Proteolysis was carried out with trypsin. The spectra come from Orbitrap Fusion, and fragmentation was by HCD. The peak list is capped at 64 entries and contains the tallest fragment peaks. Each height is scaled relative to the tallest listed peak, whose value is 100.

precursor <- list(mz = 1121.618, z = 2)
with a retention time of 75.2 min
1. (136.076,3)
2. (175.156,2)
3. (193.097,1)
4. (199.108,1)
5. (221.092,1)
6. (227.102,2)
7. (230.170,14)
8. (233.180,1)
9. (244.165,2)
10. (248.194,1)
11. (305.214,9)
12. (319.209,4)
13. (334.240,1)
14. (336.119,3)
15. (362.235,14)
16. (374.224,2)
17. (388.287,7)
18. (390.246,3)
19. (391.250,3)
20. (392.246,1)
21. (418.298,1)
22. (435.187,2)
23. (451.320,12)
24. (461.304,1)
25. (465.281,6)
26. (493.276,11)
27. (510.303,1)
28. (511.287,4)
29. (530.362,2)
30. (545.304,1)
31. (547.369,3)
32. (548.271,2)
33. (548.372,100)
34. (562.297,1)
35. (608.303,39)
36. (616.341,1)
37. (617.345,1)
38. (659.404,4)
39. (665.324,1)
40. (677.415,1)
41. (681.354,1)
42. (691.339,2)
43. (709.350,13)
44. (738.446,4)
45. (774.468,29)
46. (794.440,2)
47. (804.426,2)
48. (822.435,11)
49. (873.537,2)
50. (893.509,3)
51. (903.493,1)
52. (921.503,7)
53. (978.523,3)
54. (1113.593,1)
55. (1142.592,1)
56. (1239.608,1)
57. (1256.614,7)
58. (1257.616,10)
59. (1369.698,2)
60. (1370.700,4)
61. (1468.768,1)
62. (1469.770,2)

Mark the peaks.
  136.076 imm. Y
  193.097 int. GY-CO
  199.108 int. PE-CO
  221.092 int. GY
  227.102 int. PE
  305.214 intact tag
  334.240 a1
  336.119 int. GYD
  362.235 b1
  435.187 int. VGYD
  451.320 y1
  465.281 a2
  493.276 b2
  530.362 y2-H2O
  548.372 y2
  608.303 b3
  659.404 y3-H2O
  677.415 y3
  681.354 a4
  691.339 b4-H2O
  709.350 b4
  774.468 y4
  794.440 a5
  804.426 b5-H2O
  822.435 b5
  873.537 y5
  893.509 a6
  903.493 b6-H2O
  921.503 b6
  978.523 b7
  1256.614 b9
  1257.616 b9 M+1
  1369.698 b10
  1468.768 b11

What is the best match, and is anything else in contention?
#1 (+304.21)-GMDTLVGYDLVPEPK(+304.21) [0.99]

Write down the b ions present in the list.
b1, b2, b3, b4, b5, b6, b7, b9, b10 and b11.

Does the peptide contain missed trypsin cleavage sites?
Missed cleavages: none.

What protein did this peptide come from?
Cytochrome c oxidase subunit 5A, mitochondrial (LOC100361008, A0A8I6A0L0), residues 69 to 83.